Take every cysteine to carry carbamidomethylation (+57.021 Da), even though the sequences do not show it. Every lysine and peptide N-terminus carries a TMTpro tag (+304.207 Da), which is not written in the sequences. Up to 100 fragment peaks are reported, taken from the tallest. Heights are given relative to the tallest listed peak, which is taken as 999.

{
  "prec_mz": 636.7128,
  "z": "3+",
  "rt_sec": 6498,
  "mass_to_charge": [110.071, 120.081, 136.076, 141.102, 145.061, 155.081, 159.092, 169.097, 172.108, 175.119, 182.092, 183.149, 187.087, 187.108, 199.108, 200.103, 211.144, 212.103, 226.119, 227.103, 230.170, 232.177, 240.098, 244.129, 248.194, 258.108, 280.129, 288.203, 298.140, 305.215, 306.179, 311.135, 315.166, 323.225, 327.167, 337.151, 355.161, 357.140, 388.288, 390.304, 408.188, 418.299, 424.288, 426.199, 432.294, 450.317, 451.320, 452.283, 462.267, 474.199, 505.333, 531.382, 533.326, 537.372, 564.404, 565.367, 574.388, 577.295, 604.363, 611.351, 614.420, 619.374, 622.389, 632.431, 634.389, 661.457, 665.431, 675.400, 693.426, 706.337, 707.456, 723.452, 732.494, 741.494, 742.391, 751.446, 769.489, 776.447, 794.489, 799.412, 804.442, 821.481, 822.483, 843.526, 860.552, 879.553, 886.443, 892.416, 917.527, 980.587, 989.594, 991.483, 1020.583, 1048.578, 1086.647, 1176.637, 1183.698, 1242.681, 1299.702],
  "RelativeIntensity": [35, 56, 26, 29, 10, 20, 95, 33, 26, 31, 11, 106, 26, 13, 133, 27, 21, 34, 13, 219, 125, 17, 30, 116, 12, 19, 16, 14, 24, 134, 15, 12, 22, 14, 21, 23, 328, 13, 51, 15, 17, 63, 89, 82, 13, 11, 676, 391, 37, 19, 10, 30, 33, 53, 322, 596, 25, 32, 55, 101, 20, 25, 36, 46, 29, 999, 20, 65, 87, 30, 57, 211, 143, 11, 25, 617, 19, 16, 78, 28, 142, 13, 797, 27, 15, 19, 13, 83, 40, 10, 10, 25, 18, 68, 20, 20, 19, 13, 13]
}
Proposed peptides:
1. FLWAPEQAPLK	firm
Molecular formula: C80[13C]14H144N16[15N]4O21
Matched intensity: 76%
Cleavages seen: 10 of 10
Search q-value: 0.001
From protein: Destrin (Dstn, Q9R0P5)
Protein positions: 102-112
Protein's organism: Mus musculus
Measured neutral mass: 1907.117 Da
Cleavage: one end was not made by the enzyme
Ions assigned: F immonium 120.081, AP-CO internal 141.102, W immonium 159.092, AP internal 169.097, QA-CO internal 172.108, PL-CO internal 183.149, PE-CO internal 199.108, QA internal 200.103, PL internal 211.144, PE internal 227.103, EQ-H2O internal 240.098, EQ internal 258.108, APE-H2O internal 280.129, APE internal 298.140, whole tag 305.215, PEQ-H2O internal 337.151, PEQ internal 355.161, a(1) 424.288, APEQ internal 426.199, y(1) 451.320, b(1) 452.283, a(2) 537.372, y(2) 564.404, b(2) 565.367, y(3) 661.457, a(3) 723.452, y(4) 732.494, b(3) 751.446, a(4) 794.489, b(4) 822.483, y(5)-NH3 843.526, y(5) 860.552, y(6) 989.594, a(6) 1020.583, b(6) 1048.578, y(7) 1086.647, b(7) 1176.637

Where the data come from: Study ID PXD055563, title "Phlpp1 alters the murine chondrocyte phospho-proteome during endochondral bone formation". Sample source (organism): Mus musculus. Sample details: material: chondrocytes; extract: total protein (unenriched); fraction: 08. Cleaved with trypsin. The instrument used was Orbitrap Fusion Lumos.